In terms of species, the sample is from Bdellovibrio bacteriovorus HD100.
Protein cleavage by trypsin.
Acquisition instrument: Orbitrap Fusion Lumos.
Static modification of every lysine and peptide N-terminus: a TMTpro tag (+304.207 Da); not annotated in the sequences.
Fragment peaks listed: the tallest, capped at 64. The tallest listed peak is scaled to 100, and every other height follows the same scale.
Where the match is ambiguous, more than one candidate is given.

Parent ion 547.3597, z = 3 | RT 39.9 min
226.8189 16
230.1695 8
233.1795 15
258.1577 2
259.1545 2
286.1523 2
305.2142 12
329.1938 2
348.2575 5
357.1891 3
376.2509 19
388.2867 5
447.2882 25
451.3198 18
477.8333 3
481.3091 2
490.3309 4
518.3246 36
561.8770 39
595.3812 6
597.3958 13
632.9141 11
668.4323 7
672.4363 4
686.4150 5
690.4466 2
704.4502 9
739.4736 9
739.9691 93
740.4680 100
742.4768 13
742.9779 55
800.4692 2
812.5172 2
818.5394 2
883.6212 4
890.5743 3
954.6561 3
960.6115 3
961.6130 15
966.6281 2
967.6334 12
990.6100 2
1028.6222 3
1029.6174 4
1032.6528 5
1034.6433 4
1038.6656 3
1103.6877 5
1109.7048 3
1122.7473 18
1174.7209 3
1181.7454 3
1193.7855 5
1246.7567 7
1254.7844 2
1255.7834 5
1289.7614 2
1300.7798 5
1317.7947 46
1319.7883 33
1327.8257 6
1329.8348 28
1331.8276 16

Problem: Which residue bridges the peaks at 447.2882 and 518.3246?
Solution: The peaks are 71.0364 apart, matching alanine (A) with residue mass 71.0371.

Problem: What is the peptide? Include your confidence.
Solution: AAAPAAKK (near certain, 99%)

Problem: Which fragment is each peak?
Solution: cleaved tag = 305.2142, a1 = 348.2575, b1 = 376.2509, b2 = 447.2882, y1 = 451.3198, y3++ = 477.8333, a3 = 490.3309, b3 = 518.3246, y5++ = 561.8770, b7++ = 595.3812, y6++ = 597.3958, y7++ = 632.9141, PAAK internal = 672.4363, b5 = 686.4150, y2 = 883.6212, y3 = 954.6561, y5 = 1122.7473, y6 = 1193.7855

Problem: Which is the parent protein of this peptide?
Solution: Small ribosomal subunit protein uS19 (rpsS, Q6MJ18), residues 88 to 95.